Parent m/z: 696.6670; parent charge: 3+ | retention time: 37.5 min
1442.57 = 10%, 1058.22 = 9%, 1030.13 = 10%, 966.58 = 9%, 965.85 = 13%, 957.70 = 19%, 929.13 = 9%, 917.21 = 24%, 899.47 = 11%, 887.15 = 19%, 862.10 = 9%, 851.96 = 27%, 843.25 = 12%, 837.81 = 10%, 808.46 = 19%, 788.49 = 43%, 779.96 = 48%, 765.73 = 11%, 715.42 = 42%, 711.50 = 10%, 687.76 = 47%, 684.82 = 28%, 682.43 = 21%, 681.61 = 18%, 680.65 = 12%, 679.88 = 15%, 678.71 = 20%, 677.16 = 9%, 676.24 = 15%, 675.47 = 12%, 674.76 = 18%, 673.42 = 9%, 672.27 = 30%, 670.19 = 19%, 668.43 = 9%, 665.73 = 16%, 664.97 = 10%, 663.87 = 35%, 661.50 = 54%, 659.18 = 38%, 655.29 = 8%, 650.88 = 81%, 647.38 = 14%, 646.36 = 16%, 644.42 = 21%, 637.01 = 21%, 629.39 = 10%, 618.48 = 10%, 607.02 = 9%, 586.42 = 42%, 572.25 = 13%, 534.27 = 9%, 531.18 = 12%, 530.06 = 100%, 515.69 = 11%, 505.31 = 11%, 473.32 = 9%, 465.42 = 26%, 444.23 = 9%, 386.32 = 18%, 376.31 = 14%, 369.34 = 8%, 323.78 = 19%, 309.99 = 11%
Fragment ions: 473.32: y5, 530.06: y6, 659.18: y7, 788.49: y8, 917.21: y9, 515.69: y10^2, 1442.57: y14, 646.36: b3, 323.78: b3^2, 465.42: b6^2, 1058.22: b7, 586.42: b8^2, 650.88: b9^2, 715.42: b10^2, 779.96: b11^2, 808.46: b12^2, 957.70: b16^2, 851.96: y16^2 or b13^2, 929.13: b15^2 or b6, 531.18: y6 13C
Interpretation: [+229.1629]-RMEPGEELEEEGSPGGR
Assignment confidence: confident, 99%
Other candidates: none close
Mods: a TMT 6/10/11-plex tag on the N-terminus
Theoretical neutral mass: 2086.9792 Da
Bond coverage: 9 of 16
Species: Homo sapiens
Precursor neutral mass: 2086.979 Da

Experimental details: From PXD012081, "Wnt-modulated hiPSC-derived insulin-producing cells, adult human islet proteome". Organism: Homo sapiens. The protease here was trypsin. Setup: Orbitrap Fusion, CID. The fragment scans are low resolution (about ±0.5 m/z).